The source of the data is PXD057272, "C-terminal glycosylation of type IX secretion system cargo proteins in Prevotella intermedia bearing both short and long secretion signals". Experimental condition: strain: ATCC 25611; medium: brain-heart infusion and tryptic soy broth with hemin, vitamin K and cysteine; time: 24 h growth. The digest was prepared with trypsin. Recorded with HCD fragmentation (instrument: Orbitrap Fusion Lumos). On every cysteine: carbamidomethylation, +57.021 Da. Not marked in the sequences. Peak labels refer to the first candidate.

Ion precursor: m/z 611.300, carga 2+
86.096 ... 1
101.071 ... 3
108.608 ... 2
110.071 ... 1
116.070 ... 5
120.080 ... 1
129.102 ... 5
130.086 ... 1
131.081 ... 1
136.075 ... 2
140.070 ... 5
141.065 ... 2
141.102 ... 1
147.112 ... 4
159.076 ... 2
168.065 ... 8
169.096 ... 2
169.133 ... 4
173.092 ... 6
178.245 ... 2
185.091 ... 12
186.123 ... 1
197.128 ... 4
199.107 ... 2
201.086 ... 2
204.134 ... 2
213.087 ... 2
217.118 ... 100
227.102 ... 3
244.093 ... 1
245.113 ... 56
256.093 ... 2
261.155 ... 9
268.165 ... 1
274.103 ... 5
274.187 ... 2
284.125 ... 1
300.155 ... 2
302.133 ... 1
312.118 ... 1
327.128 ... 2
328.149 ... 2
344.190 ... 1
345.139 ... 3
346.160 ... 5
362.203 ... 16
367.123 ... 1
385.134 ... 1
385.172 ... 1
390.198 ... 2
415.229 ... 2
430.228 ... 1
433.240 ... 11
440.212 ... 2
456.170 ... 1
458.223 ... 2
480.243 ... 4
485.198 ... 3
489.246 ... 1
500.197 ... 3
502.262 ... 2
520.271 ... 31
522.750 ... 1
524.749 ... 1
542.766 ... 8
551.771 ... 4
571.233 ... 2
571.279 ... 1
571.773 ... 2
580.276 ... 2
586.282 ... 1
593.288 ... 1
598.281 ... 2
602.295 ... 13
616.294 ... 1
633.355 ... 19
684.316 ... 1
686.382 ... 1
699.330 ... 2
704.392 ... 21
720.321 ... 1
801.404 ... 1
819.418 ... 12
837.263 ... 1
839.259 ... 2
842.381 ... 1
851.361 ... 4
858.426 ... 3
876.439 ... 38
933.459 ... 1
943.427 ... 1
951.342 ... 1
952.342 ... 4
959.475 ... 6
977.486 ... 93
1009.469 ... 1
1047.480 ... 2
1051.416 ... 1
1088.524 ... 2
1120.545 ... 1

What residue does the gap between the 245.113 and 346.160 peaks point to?
The observed gap, 101.047, agrees with the residue mass of threonine (T), 101.048.

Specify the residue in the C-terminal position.
K (lysine).

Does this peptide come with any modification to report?
Yes. Reportable: methylation on E2.

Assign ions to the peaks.
147.11 y(1) +K, 204.13 y(2) +G, 261.16 y(3) +G, 362.20 y(4) +T, 433.24 y(5) +A, 520.27 y(6) +S, 633.36 y(7) +L, 704.39 y(8) +A, 819.42 y(9) +D, 876.44 y(10) +G, 977.49 y(11) +T, 489.25 y(11)^2+, 1120.55 y(12) +E(me), 245.11 b(2) +TE(me), 346.16 b(3) +T, 129.10 y(1)-18, 130.09 y(1)-17, 186.12 y(2)-18, 344.19 y(4)-18, 415.23 y(5)-18, 502.26 y(6)-18, 686.38 y(8)-18, 801.40 y(9)-18, 858.43 y(10)-18, 959.48 y(11)-18, 480.24 y(11)-18^2+, 551.77 y(12)-18^2+, 227.10 b(2)-18, 328.15 b(3)-18, 385.17 b(4)-18, 500.20 b(5)-18, 571.23 b(6)-18, 684.32 b(7)-18, 842.38 b(9)-18, 943.43 b(10)-18, 217.12 a(2), 602.30 prec-18^2+, 131.08 int TG-28, 141.07 int TG-18, 159.08 int TG, 173.09 int AT, 244.09 int GDA, 256.09 int TGD-18, 274.10 int TGD, 284.13 int E(me)TG-18, 300.16 int DAL, 302.13 int E(me)TG, 345.14 int TGDA, 86.10 immonium L/I

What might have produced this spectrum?
#1 TE(me)TGDALSATGGK [strong, 85%]

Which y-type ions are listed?
y1, y2, y3, y4, y5, y6, y7, y8, y9, y10, y11 and y12.